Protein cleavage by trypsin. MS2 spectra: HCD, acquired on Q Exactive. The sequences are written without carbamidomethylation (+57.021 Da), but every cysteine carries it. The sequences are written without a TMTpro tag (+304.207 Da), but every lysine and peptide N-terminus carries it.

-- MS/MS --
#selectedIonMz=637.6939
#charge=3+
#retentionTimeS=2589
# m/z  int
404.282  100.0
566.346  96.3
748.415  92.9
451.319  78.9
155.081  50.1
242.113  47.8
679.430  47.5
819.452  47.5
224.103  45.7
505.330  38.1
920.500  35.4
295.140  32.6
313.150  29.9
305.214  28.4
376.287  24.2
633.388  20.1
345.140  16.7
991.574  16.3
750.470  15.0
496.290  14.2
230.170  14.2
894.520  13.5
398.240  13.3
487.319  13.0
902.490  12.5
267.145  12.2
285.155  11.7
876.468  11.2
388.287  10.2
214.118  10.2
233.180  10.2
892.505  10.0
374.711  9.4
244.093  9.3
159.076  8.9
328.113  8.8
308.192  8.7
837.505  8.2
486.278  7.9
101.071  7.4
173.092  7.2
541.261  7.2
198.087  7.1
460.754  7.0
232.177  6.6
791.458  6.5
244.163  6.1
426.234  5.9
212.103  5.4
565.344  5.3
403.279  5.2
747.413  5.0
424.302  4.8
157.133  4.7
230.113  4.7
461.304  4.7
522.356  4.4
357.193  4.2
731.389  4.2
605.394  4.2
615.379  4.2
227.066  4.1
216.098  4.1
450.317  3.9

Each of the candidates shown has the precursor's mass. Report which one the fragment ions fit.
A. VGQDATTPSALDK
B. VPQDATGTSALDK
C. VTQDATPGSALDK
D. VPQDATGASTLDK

VTQDATPGSALDK, option C. The number of matched b and y ions is 8 for A, 6 for B, 14 for C and 4 for D.

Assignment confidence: secure, 99%
Annotated peaks: 101.07 -> imm Q | 155.08 -> internal-PG | 159.08 -> internal-SA | 173.09 -> internal-AT | 198.09 -> internal-GSA-H2O | 212.10 -> internal-TQ-H2O | 216.10 -> internal-GSA | 224.10 -> internal-PGS-H2O | 230.11 -> internal-TQ | 242.11 -> internal-PGS | 244.09 -> internal-QD | 305.21 -> whole tag | 313.15 -> internal-PGSA | 345.14 -> internal-TQD | 376.29 -> a1 | 404.28 -> b1 | 426.23 -> internal-PGSAL | 451.32 -> y1 | 487.32 -> b2-H2O | 496.29 -> y7(2+) | 505.33 -> b2 | 541.26 -> internal-PGSALD | 566.35 -> y2 | 605.39 -> a3 | 615.38 -> b3-H2O | 633.39 -> b3 | 679.43 -> y3 | 731.39 -> b4-NH3 | 748.42 -> b4 | 750.47 -> y4 | 791.46 -> a5 | 819.45 -> b5 | 837.51 -> y5 | 892.51 -> a6 | 894.52 -> y6 | 902.49 -> b6-H2O | 920.50 -> b6 | 991.57 -> y7